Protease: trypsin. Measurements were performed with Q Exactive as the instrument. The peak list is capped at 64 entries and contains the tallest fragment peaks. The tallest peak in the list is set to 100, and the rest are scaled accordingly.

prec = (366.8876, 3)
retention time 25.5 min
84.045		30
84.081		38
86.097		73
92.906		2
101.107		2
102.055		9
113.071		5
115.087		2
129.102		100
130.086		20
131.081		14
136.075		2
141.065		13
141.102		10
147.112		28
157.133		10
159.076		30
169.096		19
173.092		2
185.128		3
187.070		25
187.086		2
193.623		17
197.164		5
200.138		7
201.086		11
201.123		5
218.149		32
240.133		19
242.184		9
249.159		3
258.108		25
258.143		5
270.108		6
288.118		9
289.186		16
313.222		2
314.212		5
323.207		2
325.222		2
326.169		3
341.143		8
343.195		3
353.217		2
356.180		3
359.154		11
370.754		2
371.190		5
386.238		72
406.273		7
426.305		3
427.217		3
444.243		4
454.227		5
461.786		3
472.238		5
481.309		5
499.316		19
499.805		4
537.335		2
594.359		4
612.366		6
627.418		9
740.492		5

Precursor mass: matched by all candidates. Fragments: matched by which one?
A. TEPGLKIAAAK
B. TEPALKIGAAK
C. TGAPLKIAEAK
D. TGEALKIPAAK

D, which is TGEALKIPAAK. b and y ions matched to peaks: 3 for A, 3 for B, 3 for C and 14 for D.

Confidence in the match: near certain
Assignments: 129.102 -> y1-H2O; 86.097 -> immonium L/I; 386.238 -> y4; 84.081 -> immonium K-NH3; 218.149 -> y2; 159.076 -> b2; 84.045 -> immonium E-H2O; 147.112 -> y1; 258.108 -> int(GEA); 187.070 -> int(GE); 130.086 -> y1-NH3; 169.096 -> int(PA); 240.133 -> int(PAA); 193.623 -> y4²⁺; 289.186 -> y3; 131.081 -> a2; 141.065 -> b2-H2O; 201.086 -> int(EA); 359.154 -> b4; 141.102 -> int(PA-CO); 157.133 -> int(AL-CO); 627.418 -> y6; 102.055 -> immonium E; 242.184 -> int(LK); 288.118 -> b3; 341.143 -> b4-H2O; 200.138 -> y2-H2O; 406.273 -> y8²⁺; 270.108 -> b3-H2O; 201.123 -> y2-NH3; 472.238 -> b5; 454.227 -> b5-H2O; 314.212 -> y6²⁺; 371.190 -> int(GEAL); 740.492 -> y7; 444.243 -> a5; 426.305 -> int(ALKI); 461.786 -> y9-H2O²⁺; 185.128 -> int(AL); 101.107 -> immonium K; 173.092 -> int(EA-CO); 353.217 -> int(IPAA); 370.754 -> y7²⁺; 313.222 -> int(ALK)